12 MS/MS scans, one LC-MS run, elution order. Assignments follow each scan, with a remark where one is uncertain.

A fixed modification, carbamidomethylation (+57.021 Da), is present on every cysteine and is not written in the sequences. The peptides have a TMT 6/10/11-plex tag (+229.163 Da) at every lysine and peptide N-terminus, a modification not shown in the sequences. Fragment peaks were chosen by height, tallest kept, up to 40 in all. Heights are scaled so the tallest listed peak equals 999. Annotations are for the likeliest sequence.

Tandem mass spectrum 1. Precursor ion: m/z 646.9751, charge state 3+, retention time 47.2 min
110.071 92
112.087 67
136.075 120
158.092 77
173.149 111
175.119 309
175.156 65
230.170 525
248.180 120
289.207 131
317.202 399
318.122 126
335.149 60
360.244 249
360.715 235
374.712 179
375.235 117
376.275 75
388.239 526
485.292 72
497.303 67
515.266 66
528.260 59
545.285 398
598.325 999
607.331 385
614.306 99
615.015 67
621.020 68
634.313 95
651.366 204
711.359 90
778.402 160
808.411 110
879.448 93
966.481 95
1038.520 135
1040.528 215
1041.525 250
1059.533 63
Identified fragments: {"112.087": "imm. R-NH3", "136.075": "imm. Y", "158.092": "y1-NH3", "175.119": "y1", "230.170": "cleaved tag", "375.235": "y3", "497.303": "b2-NH3", "614.306": "prec-H3PO4+++", "634.313": "y6"}
ID: RQLSSSSSY[Phospho]SGDISR
Conf.: doubtful
Runners-up: RQLS[Phospho]SSSSYSGDISR, doubtful; RQLSS[Phospho]SSSYSGDISR, doubtful; RQLSSSS[Phospho]SYSGDISR, doubtful
The site of the modification is ambiguous.

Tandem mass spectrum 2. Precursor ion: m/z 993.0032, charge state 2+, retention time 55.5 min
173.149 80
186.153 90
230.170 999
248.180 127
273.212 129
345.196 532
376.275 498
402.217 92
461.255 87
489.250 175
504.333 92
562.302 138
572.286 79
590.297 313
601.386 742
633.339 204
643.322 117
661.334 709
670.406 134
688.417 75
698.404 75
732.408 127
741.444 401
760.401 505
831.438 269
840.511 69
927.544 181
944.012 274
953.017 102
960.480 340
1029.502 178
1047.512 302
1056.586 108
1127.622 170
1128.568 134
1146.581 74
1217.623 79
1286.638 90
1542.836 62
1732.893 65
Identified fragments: {"230.170": "cleaved tag", "345.196": "b1", "376.275": "y1", "402.217": "b2", "504.333": "y2", "572.286": "b4-H3PO4", "601.386": "y3", "643.322": "b5-H3PO4", "670.406": "y4-H2O", "688.417": "y4", "741.444": "y5-H2O", "840.511": "y6-H2O", "927.544": "y7-H2O", "944.012": "prec-H3PO4++", "1029.502": "b9-H3PO4", "1056.586": "y8-H2O", "1127.622": "y9-H2O", "1128.568": "b10-H3PO4", "1286.638": "b12-H3PO4", "1542.836": "y14-H3PO4"}
ID: N[Deamidated]GS[Phospho]TAVAESVASPQK
Conf.: leaning

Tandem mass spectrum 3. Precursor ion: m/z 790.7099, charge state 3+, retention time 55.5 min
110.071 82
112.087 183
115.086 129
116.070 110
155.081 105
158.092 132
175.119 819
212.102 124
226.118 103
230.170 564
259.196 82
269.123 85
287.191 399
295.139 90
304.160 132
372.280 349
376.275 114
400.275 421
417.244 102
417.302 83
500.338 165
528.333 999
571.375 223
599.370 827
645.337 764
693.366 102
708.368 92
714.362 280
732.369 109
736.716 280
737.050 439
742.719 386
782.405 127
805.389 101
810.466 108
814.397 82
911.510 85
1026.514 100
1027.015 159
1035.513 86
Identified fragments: {"112.087": "imm. R-NH3", "155.081": "PG internal", "158.092": "y1-NH3", "175.119": "y1", "212.102": "PGG internal", "226.118": "APG internal", "230.170": "cleaved tag", "259.196": "a1", "287.191": "b1", "304.160": "y2", "372.280": "a2", "400.275": "b2", "417.244": "y3", "500.338": "a3", "528.333": "b3", "571.375": "a4", "599.370": "b4", "645.337": "y5", "714.362": "y6-H3PO4", "810.466": "b7", "814.397": "b14-H3PO4++", "911.510": "b8"}
ID: GIQAPGGTSQM[Oxidation]ERS[Phospho]PMLER
Conf.: leaning
Runners-up: GIQAPGGTS[Phospho]QM[Oxidation]ERSPMLER, doubtful
The site of the modification is ambiguous.

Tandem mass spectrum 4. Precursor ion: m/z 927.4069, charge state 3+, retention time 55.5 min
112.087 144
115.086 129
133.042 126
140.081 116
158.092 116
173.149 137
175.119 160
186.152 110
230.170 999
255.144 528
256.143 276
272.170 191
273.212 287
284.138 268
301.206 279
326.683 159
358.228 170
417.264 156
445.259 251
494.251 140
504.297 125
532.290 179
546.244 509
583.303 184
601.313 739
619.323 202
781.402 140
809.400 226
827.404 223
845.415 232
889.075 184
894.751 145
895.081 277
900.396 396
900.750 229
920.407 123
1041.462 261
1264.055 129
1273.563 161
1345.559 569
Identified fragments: {"112.087": "imm. R-NH3", "133.042": "imm. C(cam)", "158.092": "y1-NH3", "175.119": "y1", "230.170": "cleaved tag", "255.144": "y2-NH3", "256.143": "PW-CO internal", "272.170": "y2", "273.212": "a1", "284.138": "PW internal", "301.206": "b1", "358.228": "b2", "417.264": "a3", "445.259": "b3", "504.297": "a4", "532.290": "b4", "546.244": "y5", "601.313": "b5-H3PO4", "827.404": "b7-H3PO4", "894.751": "prec-H3PO4+++", "895.081": "prec-H3PO4+++ isotope", "900.396": "y8", "1041.462": "y18++", "1345.559": "y12"}
ID: AGSSS[Phospho]PEPWARPSCTPQEGGCPR
Conf.: fairly confident
Runners-up: AGSSSPEPWARPSCT[Phospho]PQEGGCPR, doubtful
The site of the modification is ambiguous.
Molecular formula: C109[13C]4H176N34[15N]O41PS2; Theoretical neutral mass: 2779.2047 Da; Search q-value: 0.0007

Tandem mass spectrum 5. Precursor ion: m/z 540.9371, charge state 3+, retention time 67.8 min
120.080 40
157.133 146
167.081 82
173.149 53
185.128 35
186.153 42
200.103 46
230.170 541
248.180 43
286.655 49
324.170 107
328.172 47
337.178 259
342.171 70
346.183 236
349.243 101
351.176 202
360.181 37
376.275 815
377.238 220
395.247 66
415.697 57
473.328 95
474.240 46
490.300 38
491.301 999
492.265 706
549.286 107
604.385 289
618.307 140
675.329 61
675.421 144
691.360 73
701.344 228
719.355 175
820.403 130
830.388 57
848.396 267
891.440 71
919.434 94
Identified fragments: {"120.080": "imm. F", "157.133": "AL-CO internal", "185.128": "AL internal", "230.170": "cleaved tag", "349.243": "a1", "376.275": "y1", "377.238": "b1", "491.301": "y2", "492.265": "b2", "549.286": "b3", "604.385": "y3", "618.307": "b4-H2O", "675.421": "y4", "719.355": "b5-H3PO4", "848.396": "b6-H3PO4", "919.434": "b7-H3PO4"}
ID: FN[Deamidated]GST[Phospho]EALDK
Conf.: leaning

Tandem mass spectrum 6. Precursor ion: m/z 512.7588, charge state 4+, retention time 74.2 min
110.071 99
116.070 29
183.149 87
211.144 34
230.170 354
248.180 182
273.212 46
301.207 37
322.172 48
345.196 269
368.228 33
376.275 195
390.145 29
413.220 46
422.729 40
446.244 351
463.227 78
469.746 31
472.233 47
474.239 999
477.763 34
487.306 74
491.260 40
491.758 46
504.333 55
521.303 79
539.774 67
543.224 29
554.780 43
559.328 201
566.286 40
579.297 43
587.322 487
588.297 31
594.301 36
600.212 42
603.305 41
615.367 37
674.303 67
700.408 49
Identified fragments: none made
ID: unassigned

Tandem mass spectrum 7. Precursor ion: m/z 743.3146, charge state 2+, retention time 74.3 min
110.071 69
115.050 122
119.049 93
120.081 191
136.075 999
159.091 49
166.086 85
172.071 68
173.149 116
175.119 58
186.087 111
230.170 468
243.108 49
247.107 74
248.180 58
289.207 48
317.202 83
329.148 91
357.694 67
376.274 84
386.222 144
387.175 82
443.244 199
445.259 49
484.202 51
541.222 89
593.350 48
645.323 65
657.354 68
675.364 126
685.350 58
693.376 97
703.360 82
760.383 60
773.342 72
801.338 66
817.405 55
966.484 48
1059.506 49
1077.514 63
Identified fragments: {"115.050": "GG internal", "120.081": "imm. F", "136.075": "imm. Y", "166.086": "y1", "172.071": "GGG internal", "186.087": "GQ internal", "230.170": "cleaved tag", "243.108": "GGQ internal", "289.207": "a1", "317.202": "b1", "329.148": "y2", "386.222": "b2-H3PO4", "443.244": "b3-H3PO4", "484.202": "b2", "541.222": "b3", "703.360": "b5-H3PO4", "760.383": "b6-H3PO4", "773.342": "a5", "801.338": "b5", "817.405": "b7-H3PO4", "1059.506": "b10-H3PO4"}
ID: SS[Phospho]GPYGGGGQYF
Conf.: fairly confident
Molecular formula: C61[13C]4H90N14[15N]O23P; Theoretical neutral mass: 1484.6176 Da; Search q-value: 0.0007

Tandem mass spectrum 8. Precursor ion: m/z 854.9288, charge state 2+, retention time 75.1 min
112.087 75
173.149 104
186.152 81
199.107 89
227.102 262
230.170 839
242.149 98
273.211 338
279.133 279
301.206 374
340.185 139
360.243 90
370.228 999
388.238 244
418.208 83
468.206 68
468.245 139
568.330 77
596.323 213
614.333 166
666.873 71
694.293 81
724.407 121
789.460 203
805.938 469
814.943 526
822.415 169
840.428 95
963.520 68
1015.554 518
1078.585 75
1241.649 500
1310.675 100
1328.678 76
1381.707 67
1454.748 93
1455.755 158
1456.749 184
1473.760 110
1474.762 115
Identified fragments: {"112.087": "imm. R-NH3", "199.107": "PE-CO internal", "227.102": "PE internal", "230.170": "cleaved tag", "242.149": "LQ internal", "273.211": "a1", "279.133": "y2", "301.206": "b1", "340.185": "PEL internal", "370.228": "b2-H3PO4", "418.208": "y3-NH3", "468.206": "b2", "468.245": "PELQ internal", "596.323": "b4-H3PO4", "666.873": "b10-H3PO4++", "694.293": "b4", "789.460": "y6", "805.938": "prec-H3PO4++", "822.415": "b6-H3PO4", "1015.554": "y8", "1241.649": "y10", "1310.675": "y11-H3PO4"}
ID: AS[Phospho]PEPELQLRPY
Conf.: fairly confident
Molecular formula: C71[13C]4H119N17[15N]O25P; Theoretical neutral mass: 1707.8436 Da; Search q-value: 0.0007

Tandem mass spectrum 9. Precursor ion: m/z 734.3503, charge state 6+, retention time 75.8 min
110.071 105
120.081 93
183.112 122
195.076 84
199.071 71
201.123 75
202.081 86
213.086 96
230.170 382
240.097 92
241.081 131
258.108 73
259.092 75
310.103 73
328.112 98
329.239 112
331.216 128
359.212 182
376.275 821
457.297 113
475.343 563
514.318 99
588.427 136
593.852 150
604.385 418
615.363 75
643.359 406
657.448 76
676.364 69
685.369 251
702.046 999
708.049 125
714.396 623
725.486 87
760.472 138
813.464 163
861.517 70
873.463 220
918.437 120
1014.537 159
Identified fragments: {"183.112": "TV-H2O internal", "201.123": "TV internal", "202.081": "SN internal", "230.170": "cleaved tag", "240.097": "QE-H2O internal", "241.081": "EE-H2O internal", "258.108": "QE internal", "259.092": "EE internal", "329.239": "b1", "376.275": "y1", "457.297": "b2", "475.343": "y2", "514.318": "b3", "604.385": "y3", "615.363": "a4", "643.359": "b4", "714.396": "b5", "760.472": "y5", "813.464": "b6", "861.517": "y6", "1014.537": "b8"}
ID: VQGEAVSNIQENTQT[Phospho]PTVQEESEEEEVDETGVEVK at M+2
Conf.: tentative
Runners-up: VQGEAVSNIQENTQTPTVQEES[Phospho]EEEEVDETGVEVK at M+2, doubtful; VQGEAVSNIQENT[Phospho]QTPTVQEESEEEEVDETGVEVK at M+2, doubtful; VQGEAVSNIQENTQTPT[Phospho]VQEESEEEEVDETGVEVK at M+2, doubtful
The site of the modification is ambiguous.

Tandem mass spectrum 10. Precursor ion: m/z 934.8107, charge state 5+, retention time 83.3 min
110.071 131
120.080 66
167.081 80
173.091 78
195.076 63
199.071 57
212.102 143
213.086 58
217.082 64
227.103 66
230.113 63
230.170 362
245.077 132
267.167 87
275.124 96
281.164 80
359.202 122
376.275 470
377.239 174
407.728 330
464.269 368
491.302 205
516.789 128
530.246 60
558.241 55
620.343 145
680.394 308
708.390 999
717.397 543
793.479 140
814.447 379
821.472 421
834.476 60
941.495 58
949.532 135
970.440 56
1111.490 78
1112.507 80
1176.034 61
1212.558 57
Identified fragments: {"110.071": "imm. H", "120.080": "imm. F", "212.102": "TQ-H2O internal", "217.082": "ED-CO internal", "227.103": "PE internal", "230.113": "TQ internal", "230.170": "cleaved tag", "245.077": "ED internal", "275.124": "HH internal", "359.202": "y4++", "376.275": "y1", "377.239": "b1", "407.728": "y5++", "464.269": "b2", "491.302": "y2", "558.241": "PADHH internal", "620.343": "y3", "680.394": "a4", "708.390": "b4", "717.397": "y4", "793.479": "a5", "814.447": "y5", "821.472": "b5", "949.532": "b6"}
ID: FSPFLQT[Phospho]AEDNTQDEVAGAPADHHGPSDEEQGS[Phospho]PPEDK at M+2
Conf.: tentative
Runners-up: FSPFLQT[Phospho]AEDNTQDEVAGAPADHHGPS[Phospho]DEEQGSPPEDK at M+2, doubtful; FSPFLQTAEDNTQDEVAGAPADHHGPS[Phospho]DEEQGS[Phospho]PPEDK at M+2, doubtful; FSPFLQT[Phospho]AEDNT[Phospho]QDEVAGAPADHHGPSDEEQGSPPEDK at M+2, doubtful
The site of the modification is ambiguous.

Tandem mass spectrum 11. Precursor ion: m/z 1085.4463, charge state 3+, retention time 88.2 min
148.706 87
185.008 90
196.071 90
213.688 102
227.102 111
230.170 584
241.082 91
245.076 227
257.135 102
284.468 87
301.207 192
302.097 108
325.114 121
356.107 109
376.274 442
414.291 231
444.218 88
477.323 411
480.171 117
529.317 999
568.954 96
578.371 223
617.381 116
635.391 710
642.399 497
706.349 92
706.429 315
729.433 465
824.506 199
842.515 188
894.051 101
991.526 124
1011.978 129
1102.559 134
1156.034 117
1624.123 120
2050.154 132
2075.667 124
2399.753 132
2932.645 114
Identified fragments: {"230.170": "cleaved tag", "245.076": "ED internal", "301.207": "b1", "302.097": "DEG internal", "376.274": "y1", "414.291": "b2", "477.323": "y2", "529.317": "b3", "578.371": "y3", "617.381": "y4-H2O", "635.391": "y4", "642.399": "b4", "706.429": "y5", "729.433": "b5", "824.506": "b6-H2O", "842.515": "b6", "991.526": "y8-H3PO4"}
ID: ALDISLS[Phospho]S[Phospho]GEEDEGDEEDS[Phospho]TAGTTK
Conf.: leaning
Runners-up: ALDISLS[Phospho]S[Phospho]GEEDEGDEEDST[Phospho]AGTTK, doubtful
The site of the modification is ambiguous.

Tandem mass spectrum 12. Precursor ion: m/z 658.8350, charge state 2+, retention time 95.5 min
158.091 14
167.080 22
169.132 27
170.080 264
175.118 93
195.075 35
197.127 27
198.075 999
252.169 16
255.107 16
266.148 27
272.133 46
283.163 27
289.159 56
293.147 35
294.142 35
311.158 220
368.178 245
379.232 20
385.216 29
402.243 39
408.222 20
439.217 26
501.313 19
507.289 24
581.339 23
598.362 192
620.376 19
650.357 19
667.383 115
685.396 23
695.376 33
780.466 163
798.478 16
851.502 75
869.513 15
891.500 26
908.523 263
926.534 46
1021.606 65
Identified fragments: {"158.091": "y1-NH3", "175.118": "y1", "272.133": "y2-NH3", "289.159": "y2", "385.216": "y3-NH3", "402.243": "y3", "501.313": "y4", "581.339": "y5-NH3", "598.362": "y5", "667.383": "y6-H2O", "685.396": "y6"}
ID: HS[Phospho]PSPVLNR at M+1
Conf.: tentative
Runners-up: HSPS[Phospho]PVLNR at M+1, tentative
The site of the modification is ambiguous.

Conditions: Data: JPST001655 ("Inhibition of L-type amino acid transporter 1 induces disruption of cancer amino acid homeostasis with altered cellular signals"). The sample derives from Homo sapiens. Sample details: material: biliary tract cancer cells; strain: KKU-100; time: 15 min; extract: Fe(III)-IMAC phosphopeptide enrichment. Enzyme: trypsin. Spectrometer: Q Exactive.